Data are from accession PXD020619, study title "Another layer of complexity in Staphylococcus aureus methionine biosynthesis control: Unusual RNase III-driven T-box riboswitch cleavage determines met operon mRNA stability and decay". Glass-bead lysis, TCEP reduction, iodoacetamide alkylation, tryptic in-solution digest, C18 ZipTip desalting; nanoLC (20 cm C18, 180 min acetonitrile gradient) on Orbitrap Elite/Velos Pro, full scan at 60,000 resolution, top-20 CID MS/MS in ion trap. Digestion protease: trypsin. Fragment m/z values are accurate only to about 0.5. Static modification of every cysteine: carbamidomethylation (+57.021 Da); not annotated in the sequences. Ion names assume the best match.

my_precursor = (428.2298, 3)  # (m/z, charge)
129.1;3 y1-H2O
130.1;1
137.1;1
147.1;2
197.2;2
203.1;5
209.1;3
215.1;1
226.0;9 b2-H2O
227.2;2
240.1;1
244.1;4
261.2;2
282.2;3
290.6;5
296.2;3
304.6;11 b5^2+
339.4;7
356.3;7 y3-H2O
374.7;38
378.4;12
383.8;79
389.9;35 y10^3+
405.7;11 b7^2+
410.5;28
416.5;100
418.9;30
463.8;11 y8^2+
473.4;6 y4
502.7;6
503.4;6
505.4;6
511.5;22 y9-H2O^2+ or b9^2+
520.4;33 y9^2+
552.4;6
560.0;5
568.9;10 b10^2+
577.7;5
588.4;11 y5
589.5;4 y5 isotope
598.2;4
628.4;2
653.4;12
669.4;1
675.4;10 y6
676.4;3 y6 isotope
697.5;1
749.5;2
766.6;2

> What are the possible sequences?
DKINHSDVLNK (confident, 99%)